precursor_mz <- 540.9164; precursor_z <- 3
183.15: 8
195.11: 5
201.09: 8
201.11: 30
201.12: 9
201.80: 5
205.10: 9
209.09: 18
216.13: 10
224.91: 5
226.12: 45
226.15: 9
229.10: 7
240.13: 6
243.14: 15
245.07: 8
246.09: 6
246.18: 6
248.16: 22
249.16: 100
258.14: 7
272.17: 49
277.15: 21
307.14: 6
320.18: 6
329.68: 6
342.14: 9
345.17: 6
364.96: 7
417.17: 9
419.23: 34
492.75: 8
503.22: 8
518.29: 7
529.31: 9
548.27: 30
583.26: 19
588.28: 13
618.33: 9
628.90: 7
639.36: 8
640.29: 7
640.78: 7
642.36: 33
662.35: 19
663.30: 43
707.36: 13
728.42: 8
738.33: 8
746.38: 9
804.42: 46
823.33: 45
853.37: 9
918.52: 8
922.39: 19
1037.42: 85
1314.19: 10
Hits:
- LPMNKDVC(+57.02)DEGNTK (99%)
Bonds covered: 9 of 13 | Protein match: Vitamin D-binding protein (GC, Q3MHN5) | Location: 327-340 | Residues whose order the peaks leave open: L1-M3, G11-N12, T13-K14
Fragment assignments: 248.16 -> y2, 419.23 -> y4, 548.27 -> y5, 663.30 -> y6, 823.33 -> y7, 922.39 -> y8, 1037.42 -> y9, 583.26 -> y10++, 640.29 -> y11++, 345.17 -> y3-NH3, 183.15 -> a2

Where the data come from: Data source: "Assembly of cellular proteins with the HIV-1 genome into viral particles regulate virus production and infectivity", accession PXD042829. The sample analysed here came from Homo sapiens. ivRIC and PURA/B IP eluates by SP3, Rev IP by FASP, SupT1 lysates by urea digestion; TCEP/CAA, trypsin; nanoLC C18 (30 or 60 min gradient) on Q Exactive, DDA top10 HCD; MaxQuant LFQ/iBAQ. Recorded for this sample: strain: SupT1; material: Flag immunoprecipitate from cell lysate. Digestion protease: trypsin. What were the spectra measured on? Q Exactive. Charge deconvolution was applied to those fragments whose charge was readable.